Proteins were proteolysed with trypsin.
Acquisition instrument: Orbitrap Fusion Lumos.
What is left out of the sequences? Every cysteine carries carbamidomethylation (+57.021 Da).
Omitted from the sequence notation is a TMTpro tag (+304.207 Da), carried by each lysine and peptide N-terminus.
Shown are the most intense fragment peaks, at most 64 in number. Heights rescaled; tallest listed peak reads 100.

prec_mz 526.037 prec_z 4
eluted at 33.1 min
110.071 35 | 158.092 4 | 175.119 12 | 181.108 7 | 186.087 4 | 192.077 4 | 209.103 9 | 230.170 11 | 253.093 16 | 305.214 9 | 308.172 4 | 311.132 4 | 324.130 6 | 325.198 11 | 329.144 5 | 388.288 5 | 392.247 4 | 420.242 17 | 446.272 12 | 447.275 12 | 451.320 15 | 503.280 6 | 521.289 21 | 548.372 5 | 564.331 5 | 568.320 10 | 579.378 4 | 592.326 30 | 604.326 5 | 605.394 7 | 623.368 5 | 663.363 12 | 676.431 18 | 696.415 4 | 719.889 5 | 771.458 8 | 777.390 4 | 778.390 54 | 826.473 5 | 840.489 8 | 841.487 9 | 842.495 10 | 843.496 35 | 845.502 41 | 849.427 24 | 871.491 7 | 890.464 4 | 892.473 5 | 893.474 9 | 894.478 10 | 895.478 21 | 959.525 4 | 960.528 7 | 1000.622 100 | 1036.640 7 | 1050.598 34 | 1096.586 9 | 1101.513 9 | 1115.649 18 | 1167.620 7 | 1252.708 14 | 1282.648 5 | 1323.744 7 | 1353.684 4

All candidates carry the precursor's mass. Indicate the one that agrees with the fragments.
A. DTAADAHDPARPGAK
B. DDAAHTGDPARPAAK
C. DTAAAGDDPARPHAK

Candidate A: DTAADAHDPARPGAK. Count the b and y ions that match: 15 for A, 2 for B and 6 for C.

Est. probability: 99%
Peak annotations:
451.320  y1 +K
579.378  y3 +GA
676.431  y4 +P
1000.622  y7 +PAR
1115.649  y8 +D
1252.708  y9 +H
1323.744  y10 +A
719.889  y11²⁺ +D
420.242  b1 +D
521.289  b2 +T
592.326  b3 +A
663.363  b4 +A
778.390  b5 +D
849.427  b6 +A
1101.513  b8 +HD
503.280  b2-H2O
392.247  a1
564.331  a3
181.108  internal-AH-CO
209.103  internal-AH
253.093  internal-HD
324.130  internal-DAH
325.198  internal-PAR
329.144  internal-AADA
110.071  Imm-H
305.214  cleaved tag